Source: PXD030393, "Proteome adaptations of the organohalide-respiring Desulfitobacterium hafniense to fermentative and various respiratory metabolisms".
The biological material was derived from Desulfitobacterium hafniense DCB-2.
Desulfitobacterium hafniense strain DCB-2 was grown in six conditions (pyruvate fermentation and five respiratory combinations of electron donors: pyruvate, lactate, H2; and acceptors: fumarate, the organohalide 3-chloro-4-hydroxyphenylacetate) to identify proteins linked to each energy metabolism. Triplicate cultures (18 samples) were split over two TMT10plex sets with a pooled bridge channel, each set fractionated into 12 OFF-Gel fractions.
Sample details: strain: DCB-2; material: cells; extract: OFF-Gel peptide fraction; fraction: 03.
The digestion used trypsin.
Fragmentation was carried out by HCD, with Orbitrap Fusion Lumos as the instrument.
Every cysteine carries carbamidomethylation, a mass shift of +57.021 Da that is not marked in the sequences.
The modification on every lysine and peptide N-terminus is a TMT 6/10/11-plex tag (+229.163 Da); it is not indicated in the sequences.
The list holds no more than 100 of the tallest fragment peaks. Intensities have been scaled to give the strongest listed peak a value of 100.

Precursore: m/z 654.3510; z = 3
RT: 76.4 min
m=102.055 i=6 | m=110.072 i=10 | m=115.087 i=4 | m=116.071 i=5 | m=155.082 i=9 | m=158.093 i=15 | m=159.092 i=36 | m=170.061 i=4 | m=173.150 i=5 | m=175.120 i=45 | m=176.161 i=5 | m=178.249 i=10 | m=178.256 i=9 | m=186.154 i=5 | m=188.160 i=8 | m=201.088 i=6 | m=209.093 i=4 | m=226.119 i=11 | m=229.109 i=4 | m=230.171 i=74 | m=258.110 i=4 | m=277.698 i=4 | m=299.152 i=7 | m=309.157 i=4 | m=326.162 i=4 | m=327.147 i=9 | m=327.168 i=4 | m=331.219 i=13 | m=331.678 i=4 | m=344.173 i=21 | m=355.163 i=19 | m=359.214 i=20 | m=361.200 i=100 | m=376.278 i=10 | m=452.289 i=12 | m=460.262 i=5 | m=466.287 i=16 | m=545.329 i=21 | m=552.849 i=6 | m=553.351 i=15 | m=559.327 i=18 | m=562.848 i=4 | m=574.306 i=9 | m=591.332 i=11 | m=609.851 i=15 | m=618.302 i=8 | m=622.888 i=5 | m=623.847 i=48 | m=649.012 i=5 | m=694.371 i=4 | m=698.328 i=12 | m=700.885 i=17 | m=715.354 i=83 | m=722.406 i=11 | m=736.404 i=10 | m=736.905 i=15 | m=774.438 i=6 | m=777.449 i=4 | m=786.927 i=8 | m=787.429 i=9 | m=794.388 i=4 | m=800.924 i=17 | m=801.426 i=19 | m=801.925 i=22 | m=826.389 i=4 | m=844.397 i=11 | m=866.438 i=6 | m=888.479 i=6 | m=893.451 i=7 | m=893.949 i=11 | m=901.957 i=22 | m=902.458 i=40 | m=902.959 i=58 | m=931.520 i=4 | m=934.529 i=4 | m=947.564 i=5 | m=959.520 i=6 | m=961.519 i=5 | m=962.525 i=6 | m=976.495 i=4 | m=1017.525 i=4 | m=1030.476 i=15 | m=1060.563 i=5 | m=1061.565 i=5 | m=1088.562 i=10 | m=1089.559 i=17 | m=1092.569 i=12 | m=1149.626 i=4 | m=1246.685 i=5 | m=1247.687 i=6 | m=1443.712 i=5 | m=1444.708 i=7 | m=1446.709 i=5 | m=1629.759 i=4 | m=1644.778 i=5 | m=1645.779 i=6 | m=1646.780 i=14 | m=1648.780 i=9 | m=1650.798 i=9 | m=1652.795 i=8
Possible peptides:
  ETNKWEPGAEWR 0.99
PTMs: only the fixed ones
Bond coverage: 11 of 11
Protein match: 4Fe-4S ferredoxin iron-sulfur binding domain protein (Dhaf_3360, B8G2M8)
Location: 72-83
Protein's organism: Desulfitobacterium hafniense
Stretches of unproven order: none
What each peak is: 361.200 y2; 715.354 y6; 230.171 whole tag; 623.847 b6++; 175.120 y1; 159.092 imm. W; 801.925 y11++; 344.173 y2-NH3; 359.214 b1; 801.426 b10++ 13C; 355.163 internal EPGA; 559.327 b5++; 800.924 b10++; 700.885 b8++; 466.287 b4++; 158.093 y1-NH3; 736.905 b9++ 13C; 1030.476 y8; 331.219 a1; 698.328 y6-NH3; 844.397 y7; 226.119 internal PGA; 736.404 b9++; 574.306 b3; 155.082 internal PG; 787.429 internal NKWE; 618.302 y5; 102.055 imm. E; 1247.687 b6 13C; 201.088 internal AE; 460.262 b2; 1246.685 b6; 258.110 internal GAE; 826.389 y7-H2O; 694.371 y9++